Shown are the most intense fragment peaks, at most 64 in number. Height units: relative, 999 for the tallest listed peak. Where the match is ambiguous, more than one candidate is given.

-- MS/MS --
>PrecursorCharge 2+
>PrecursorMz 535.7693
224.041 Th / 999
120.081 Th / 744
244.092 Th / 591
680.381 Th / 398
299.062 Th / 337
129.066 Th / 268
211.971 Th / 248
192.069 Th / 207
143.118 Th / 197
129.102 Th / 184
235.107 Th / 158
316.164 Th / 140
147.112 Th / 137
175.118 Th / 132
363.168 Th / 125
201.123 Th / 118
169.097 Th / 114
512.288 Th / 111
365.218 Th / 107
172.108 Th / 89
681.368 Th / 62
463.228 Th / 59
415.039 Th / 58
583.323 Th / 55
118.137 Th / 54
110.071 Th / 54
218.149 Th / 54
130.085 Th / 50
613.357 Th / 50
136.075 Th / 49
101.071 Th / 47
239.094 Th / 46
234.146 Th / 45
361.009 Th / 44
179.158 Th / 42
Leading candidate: AGDFPAFFAK
Reliability: near certain, 99%
Elemental formula: C53H71N11O13; Intensity explained: 51%; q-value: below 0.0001; Protein match: Putative arginine/ornithine antiporter (yvsH, O32204)
Interpreted peaks: a2+ at 101.071, imm(F) at 120.081, b2+ at 129.066, y1-H2O+ at 129.102, y1-NH3+ at 130.085, y1+ at 147.112, int. PA at 169.097, y2-NH3+ at 201.123, y2+ at 218.149, b3+ at 244.092, int. FPA at 316.164, y3+ at 365.218, y8-NH3++ at 463.228, y4+ at 512.288, y5+ at 583.323, y6+ at 680.381

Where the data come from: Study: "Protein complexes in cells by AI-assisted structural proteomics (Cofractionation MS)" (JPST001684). Organism(s): Bacillus subtilis subsp. subtilis str. 168. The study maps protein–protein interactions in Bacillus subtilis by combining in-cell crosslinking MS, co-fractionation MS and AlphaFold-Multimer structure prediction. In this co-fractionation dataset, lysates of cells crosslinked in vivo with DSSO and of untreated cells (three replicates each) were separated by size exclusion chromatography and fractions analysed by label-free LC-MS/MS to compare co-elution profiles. The sample: strain: 168. Proteins were digested with trypsin. Note that the instrument was Q Exactive.